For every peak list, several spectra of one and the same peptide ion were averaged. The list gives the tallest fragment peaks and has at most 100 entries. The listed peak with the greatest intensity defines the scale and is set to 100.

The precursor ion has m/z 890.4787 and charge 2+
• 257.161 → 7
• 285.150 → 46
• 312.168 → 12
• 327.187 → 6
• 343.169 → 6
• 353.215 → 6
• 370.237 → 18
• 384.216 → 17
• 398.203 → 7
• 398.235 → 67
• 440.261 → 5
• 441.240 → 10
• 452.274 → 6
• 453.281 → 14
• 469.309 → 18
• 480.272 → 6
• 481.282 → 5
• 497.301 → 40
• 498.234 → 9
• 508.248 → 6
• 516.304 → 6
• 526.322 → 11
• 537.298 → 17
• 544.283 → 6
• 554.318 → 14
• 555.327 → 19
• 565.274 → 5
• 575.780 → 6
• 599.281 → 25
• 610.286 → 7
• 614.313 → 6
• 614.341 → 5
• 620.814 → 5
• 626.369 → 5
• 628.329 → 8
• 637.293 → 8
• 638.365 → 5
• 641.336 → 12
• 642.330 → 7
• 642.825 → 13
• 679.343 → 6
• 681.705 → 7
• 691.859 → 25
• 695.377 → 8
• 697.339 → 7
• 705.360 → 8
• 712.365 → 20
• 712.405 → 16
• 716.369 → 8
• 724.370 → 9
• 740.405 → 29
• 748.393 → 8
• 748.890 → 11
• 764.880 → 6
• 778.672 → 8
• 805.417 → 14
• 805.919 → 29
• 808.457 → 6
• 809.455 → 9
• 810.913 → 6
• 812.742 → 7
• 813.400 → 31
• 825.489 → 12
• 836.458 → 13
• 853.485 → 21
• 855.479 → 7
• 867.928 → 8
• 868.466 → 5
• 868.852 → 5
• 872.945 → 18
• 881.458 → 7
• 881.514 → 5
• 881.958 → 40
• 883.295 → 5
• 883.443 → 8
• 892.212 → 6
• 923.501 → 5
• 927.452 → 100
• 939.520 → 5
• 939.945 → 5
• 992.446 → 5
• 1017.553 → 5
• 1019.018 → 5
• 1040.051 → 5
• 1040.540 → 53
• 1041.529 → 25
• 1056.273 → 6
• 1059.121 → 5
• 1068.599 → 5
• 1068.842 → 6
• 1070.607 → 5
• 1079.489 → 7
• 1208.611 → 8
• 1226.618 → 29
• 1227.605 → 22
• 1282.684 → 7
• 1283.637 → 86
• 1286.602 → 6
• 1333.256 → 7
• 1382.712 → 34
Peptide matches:
  GLNIVGWLNTLTGEHR (confidence 0.99)
Theoretical neutral mass: 1778.9428 Da
Bonds covered: 12 of 15
Annotated peaks: y2+ (312.168), y4+ (498.234), y5+ (599.281), y6+ (712.365), y7+ (813.400), y8+ (927.452), y9+ (1040.540), y10+ (1226.618), y11+ (1283.637), y11++ (642.330), y12+ (1382.712), y12++ (691.859), y13++ (748.393), y14++ (805.417), b3+ (285.150), b4+ (398.235), b5+ (497.301), b6+ (554.318), b7+ (740.405), b8+ (853.485), b10+ (1068.599), b12+ (1282.684), y10-H2O+ (1208.611), b5-NH3+ (480.272), b6-NH3+ (537.298), b8-NH3+ (836.458), a3+ (257.161), a4+ (370.237), a5+ (469.309), a6+ (526.322), a7+ (712.405), a8+ (825.489), prec-H2O++ (881.458), prec-NH3++ (881.958), int. VGW (343.169), int. NIVG (384.216), y13++ iso1 (748.890), y9+ iso1 (1041.529), y10+ iso1 (1227.605)

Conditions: Sample source (organism): Zea mays. Method used for fragmentation: CID.